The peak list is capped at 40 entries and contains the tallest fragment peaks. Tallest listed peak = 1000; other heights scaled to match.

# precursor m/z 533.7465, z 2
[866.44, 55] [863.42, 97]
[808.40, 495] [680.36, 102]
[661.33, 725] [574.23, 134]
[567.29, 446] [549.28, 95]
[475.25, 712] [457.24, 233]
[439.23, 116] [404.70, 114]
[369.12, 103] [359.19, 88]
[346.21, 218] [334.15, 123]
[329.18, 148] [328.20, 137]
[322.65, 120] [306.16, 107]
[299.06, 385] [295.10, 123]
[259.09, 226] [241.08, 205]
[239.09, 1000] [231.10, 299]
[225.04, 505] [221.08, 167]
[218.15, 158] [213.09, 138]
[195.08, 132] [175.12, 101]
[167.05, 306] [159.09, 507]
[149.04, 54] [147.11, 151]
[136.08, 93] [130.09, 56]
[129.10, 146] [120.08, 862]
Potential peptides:
- EQ[Deamidated]FWEQAK, 99%
Elemental formula: C49H67N11O16 | Error: +1.6 ppm | From protein: Drebrin (DBN1, Q16643) | Location: 178-185 | Protein's organism: Homo sapiens | Order not shown by the fragments: E1-Q2
Fragment ions:
  120.08 immonium F
  129.10 y1-H2O
  130.09 y1-NH3
  147.11 y1
  159.09 immonium W
  218.15 y2
  231.10 a2
  241.08 b2-H2O
  259.09 b2
  306.16 int. FW-CO
  322.65 y5-NH3++
  328.20 y3-H2O
  329.18 y3-NH3
  334.15 int. FW
  346.21 y3
  404.70 y6++
  457.24 y4-H2O
  475.25 y4
  574.23 b4-H2O
  661.33 y5
  808.40 y6

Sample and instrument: This one is from Homo sapiens. Proteolysis: trypsin. MS2 fragmentation method: HCD.